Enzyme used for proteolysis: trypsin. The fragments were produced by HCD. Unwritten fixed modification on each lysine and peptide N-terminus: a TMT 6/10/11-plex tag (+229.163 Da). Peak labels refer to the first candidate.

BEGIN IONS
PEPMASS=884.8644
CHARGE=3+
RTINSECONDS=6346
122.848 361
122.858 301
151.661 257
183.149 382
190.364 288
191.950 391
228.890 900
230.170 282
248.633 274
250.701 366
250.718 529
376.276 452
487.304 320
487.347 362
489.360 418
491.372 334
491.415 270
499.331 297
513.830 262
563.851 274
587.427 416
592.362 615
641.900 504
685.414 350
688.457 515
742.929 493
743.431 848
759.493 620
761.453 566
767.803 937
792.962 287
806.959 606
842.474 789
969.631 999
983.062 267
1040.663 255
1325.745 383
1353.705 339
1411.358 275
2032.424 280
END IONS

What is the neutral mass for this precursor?
The calculation (m/z − 1.00728) × 3 returns 2651.571 Da.

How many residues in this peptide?
Residue count: 20.

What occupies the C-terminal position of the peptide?
It is lysine (K).

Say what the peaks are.
y1 +K 376.276
y2 +L 489.360
y4 +AQ 688.457
y5 +A 759.493
y7 +PI 969.631
y8 +A 1040.663
b1 +K 587.427
b7(2+) 563.851
b8(2+) +G 592.362
b9(2+) +V 641.900
b10(2+) +S 685.414
b11(2+) +D 742.929
b12(2+) +Q 806.959
b13(2+) +A 842.474
b16(2+) +PIA 983.062
intact tag 230.170
b11(2+) isotope 743.431

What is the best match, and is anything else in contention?
KPGGNITGVSDQAPIAAQLK
Estimated probability: 99%
Alternatives: none found